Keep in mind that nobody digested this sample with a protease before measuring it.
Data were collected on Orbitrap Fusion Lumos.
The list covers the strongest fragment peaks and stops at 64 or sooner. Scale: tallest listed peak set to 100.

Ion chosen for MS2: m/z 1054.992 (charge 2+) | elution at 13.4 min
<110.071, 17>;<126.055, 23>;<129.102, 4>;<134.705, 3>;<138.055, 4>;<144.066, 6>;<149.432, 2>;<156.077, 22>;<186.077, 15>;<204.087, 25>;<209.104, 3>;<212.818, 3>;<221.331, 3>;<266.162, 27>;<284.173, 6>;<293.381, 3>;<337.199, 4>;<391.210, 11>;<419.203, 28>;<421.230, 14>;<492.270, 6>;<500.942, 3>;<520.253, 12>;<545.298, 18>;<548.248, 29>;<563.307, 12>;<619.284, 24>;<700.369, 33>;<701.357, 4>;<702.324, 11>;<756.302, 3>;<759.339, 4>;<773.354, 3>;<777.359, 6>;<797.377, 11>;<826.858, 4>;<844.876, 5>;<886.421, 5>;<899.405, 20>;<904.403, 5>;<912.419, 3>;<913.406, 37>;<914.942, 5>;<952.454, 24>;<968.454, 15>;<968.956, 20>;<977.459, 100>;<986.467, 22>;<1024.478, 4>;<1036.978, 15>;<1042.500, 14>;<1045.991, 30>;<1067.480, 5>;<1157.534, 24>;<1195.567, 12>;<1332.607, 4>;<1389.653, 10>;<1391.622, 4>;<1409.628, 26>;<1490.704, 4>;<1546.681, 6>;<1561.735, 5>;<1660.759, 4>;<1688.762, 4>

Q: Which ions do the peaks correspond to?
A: 977.459 = b18 2+ | 913.406 = b17 2+ | 700.369 = y6 | 1045.991 = parent-H2O 2+ | 548.248 = b5 | 419.203 = b4 | 266.162 = y2-H2O | 1409.628 = b13 | 952.454 = y8 | 619.284 = b6 | 1157.534 = b11 | 156.077 = y1 | 968.956 = b18-NH3 2+ | 110.071 = Imm-H | 968.454 = b18-H2O 2+ | 421.230 = y3 | 1042.500 = b10 | 563.307 = y5 | 520.253 = a5 | 1195.567 = y10 | 797.377 = y7-H2O | 391.210 = a4 | 702.324 = b7-H2O | 1389.653 = y12 | 492.270 = y4 | 777.359 = b8 | 1546.681 = b14 | 284.173 = y2 | 844.876 = b16 2+ | 1561.735 = y14 | 1067.480 = y9 | 904.403 = b17-H2O 2+ | 1688.762 = b16 | 759.339 = b8-H2O | 1660.759 = a16 | 337.199 = internal AHK | 1490.704 = y13 | 1391.622 = b13-H2O | 209.104 = internal HA

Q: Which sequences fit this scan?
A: [-17.0265]-QAVHEATGHKDHDHAAHKH - 99%